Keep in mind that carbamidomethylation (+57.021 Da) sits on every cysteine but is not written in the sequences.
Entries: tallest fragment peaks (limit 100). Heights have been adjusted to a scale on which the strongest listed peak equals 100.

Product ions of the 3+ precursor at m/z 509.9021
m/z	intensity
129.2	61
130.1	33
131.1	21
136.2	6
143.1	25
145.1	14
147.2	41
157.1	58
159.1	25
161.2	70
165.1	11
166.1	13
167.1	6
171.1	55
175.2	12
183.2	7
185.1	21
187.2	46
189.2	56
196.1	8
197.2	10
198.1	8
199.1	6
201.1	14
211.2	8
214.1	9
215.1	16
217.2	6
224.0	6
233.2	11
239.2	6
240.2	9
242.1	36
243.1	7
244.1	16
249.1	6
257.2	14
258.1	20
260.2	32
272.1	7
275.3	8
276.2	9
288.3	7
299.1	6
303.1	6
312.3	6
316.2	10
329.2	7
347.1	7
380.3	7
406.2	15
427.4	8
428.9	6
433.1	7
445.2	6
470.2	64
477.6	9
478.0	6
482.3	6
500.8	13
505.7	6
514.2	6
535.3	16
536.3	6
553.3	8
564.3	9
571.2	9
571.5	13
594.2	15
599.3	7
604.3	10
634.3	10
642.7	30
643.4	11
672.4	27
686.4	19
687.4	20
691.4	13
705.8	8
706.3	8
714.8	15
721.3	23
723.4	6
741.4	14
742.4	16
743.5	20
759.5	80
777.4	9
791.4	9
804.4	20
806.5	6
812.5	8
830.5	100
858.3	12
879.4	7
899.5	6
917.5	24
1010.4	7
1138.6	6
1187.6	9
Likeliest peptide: VGSPSNQHWEMQK
Certainty: almost certain, 99%
Modified residues: none
Formula: C65H98N20O21S
Mass error: -6.0 ppm
Bonds covered: 10 of 12
Order taken from the database: S5-Q7
What each peak is:
ion	m/z
y1	147.2
y2	275.3
y3	406.2
y4	535.3
y5	721.3
y6	858.3
y9	1187.6
y9²⁺	594.2
y10²⁺	642.7
y11²⁺	686.4
y12²⁺	714.8
b2	157.1
b3	244.1
b4²⁺	171.1
b12²⁺	691.4
y2-H2O	257.2
y2-NH3	258.1
a2 or y1-H2O	129.2
W immonium	159.1
y4 13C	536.3

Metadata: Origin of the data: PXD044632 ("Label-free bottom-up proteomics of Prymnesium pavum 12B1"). The sample is from Prymnesium parvum. Conditions of this sample: strain: 12B1; material: lyophilized cell pellet; extract: tryptic peptides (urea/SDS lysate). The protease used was trypsin. Data were collected with HCD fragmentation on Orbitrap Fusion. Expect fragment mass errors of up to 0.5 m/z.